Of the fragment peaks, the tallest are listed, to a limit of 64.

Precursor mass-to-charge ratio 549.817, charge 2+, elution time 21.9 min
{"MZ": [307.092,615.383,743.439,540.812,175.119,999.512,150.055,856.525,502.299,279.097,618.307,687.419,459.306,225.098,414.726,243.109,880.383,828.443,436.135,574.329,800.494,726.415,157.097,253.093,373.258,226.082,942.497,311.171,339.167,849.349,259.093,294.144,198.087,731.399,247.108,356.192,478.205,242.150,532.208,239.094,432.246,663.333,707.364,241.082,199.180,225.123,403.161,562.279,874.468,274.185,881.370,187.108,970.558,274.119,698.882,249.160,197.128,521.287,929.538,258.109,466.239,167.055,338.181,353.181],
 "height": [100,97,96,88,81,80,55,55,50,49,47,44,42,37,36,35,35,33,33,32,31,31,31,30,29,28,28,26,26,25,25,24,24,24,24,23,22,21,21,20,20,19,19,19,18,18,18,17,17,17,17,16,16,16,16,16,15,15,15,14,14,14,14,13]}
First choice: QNIQIEVVR
Certainty: 0.99
Modified residues: none
Formula: C47H83N15O15
Calculated mass: 1097.6193 Da
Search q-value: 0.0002
Observed mass: 1097.619 Da
Order not shown by the fragments: none
Assigned peaks:
- 175.12: y1 +R
- 274.19: y2 +V
- 373.26: y3 +V
- 502.30: y4 +E
- 615.38: y5 +I
- 743.44: y6 +Q
- 856.53: y7 +I
- 970.56: y8 +N
- 243.11: b2 +QN
- 356.19: b3 +I
- 726.42: y6-NH3
- 225.10: b2-H2O
- 226.08: b2-NH3
- 338.18: b3-H2O
- 339.17: b3-NH3
- 466.24: b4-H2O
- 540.81: prec-H2O++
Likely also present: VGGGPLGEGLDK/2 at m/z 549.79, with b2 157.10, y4 432.25, y6 618.31, y8 828.44, y11 999.51

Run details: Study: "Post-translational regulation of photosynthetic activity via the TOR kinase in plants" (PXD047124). Material from Nicotiana benthamiana was analysed. Conditions of this sample: material: leaf; treatment: biotin labelling; extract: streptavidin enrichment of biotinylated proteins. Cleaved with trypsin. Instrument = Q Exactive; fragmentation = HCD.